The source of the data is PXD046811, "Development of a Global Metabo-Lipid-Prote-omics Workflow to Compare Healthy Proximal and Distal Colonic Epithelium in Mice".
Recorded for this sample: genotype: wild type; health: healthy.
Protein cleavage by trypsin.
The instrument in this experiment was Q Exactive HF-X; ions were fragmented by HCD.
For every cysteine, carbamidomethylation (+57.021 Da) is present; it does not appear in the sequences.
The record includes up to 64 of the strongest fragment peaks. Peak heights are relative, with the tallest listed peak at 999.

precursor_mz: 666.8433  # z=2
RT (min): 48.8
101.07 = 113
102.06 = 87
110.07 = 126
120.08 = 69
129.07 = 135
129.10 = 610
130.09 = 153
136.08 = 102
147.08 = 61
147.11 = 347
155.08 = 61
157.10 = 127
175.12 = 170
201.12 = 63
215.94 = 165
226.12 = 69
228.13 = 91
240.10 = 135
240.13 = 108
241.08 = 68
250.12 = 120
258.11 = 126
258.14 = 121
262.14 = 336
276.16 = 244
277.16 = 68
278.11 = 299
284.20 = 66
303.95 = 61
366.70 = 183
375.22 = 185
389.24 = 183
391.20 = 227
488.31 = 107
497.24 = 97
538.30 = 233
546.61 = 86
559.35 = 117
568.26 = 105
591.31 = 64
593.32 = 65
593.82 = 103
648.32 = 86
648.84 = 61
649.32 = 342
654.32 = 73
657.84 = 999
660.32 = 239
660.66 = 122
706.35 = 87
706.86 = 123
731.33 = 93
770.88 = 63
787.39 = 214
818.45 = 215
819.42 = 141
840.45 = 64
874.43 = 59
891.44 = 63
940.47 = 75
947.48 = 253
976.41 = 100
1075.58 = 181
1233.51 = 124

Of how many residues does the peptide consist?
Its length is 11 residues.

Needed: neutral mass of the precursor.
Neutral mass = 2 × (m/z − 1.00728) = 1331.672 Da.

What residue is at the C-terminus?
K, that is, lysine.

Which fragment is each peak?
Imm-Q at 101.07; a1 at 102.06; y1-H2O at 129.10; y1-NH3 at 130.09; y1 at 147.11; b2-H2O at 240.10; b2-NH3 at 241.08; b2 at 258.11; y2 at 262.14; internal-VAL at 284.20; y3 at 375.22; y4 at 488.31; b4-H2O at 497.24; y9(2+) at 538.30; y5 at 559.35; y10-H2O(2+) at 593.32; y10-NH3(2+) at 593.82; precursor-H2O(2+) at 657.84; y7 at 818.45; y8 at 947.48; y9 at 1075.58

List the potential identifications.
EQKECVALLDK
How sure: confident
Other candidates: nothing close

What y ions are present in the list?
y1, y2, y3, y4, y5, y7, y8 and y9.

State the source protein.
Ankyrin repeat and SAM domain-containing protein 4B (Anks4b, Q8K3X6), residues 109 to 119.

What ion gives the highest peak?
That peak, m/z 657.84, is precursor-H2O(2+): the whole peptide after loss of water.

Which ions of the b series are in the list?
b2.